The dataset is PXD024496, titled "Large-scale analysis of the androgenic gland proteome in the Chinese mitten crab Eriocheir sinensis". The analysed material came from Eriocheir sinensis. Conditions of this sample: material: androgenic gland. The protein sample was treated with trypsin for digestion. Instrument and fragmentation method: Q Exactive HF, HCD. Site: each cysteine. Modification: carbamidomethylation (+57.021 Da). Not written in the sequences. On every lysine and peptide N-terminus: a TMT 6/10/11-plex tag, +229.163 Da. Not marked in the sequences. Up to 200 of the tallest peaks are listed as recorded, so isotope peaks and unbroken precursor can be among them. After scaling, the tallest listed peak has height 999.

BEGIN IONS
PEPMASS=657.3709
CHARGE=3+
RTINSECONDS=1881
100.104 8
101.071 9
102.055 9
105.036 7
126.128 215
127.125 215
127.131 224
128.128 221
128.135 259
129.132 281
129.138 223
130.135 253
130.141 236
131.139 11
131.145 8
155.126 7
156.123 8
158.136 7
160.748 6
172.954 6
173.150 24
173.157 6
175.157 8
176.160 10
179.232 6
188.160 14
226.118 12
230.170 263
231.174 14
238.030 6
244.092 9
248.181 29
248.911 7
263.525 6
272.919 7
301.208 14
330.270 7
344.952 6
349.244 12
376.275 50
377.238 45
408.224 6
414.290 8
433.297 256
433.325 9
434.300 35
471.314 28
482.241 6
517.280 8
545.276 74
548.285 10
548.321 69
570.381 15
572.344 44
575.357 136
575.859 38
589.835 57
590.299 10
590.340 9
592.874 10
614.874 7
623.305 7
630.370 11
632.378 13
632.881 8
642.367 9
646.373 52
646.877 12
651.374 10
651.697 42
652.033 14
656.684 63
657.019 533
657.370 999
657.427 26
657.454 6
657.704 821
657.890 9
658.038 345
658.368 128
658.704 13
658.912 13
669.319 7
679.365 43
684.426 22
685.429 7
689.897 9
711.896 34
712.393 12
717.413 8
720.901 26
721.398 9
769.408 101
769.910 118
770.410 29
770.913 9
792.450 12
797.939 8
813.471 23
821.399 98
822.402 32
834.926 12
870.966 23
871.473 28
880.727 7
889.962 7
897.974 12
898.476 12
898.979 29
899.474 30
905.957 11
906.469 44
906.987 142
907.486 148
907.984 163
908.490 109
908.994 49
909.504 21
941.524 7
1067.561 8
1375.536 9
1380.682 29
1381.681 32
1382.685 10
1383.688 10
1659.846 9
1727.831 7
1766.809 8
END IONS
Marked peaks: 376.28 y1+, 433.30 y2+, 548.32 y3+, 679.37 y4+, 792.45 y5+, 575.36 y6++, 689.90 y8++, 377.24 b1+, 821.40 b5+, 589.84 b6++, 646.37 b7++, 711.90 b8++, 769.41 b9++, 349.24 a1+, 651.37 prec-H2O+++, 651.70 prec-NH3+++, 657.37 prec+++, 717.41 internal DKIM, 230.17 whole tag, 126.13 tag reporter, 127.13 tag reporter, 127.13 tag reporter, 128.13 tag reporter, 128.14 tag reporter, 129.13 tag reporter, 129.14 tag reporter, 130.14 tag reporter, 130.14 tag reporter, 131.14 tag reporter, 131.15 tag reporter, 231.17 whole tag isotope, 434.30 y2+ isotope, 575.86 y6++ isotope, 590.34 b6++ isotope, 646.88 b7++ isotope, 652.03 prec-NH3+++ isotope, 657.70 prec+++ isotope, 658.04 prec+++ 2nd isotope, 658.37 prec+++ 3rd isotope, 712.39 b8++ isotope, 769.91 b9++ isotope, 770.41 b9++ 2nd isotope, 770.91 b9++ 3rd isotope, 822.40 b5+ isotope
Suggested sequence: FTNNDKIMN(deam)GK
Conf.: 99%
Could also be: none
PTMs: deamidation on N9; Chemical formula: C78[13C]12H147N18[15N]3O25S; Matched intensity: 73%; Backbone bonds with an ion: 8 of 10; Order not shown by the fragments: T2-N3, N4-D5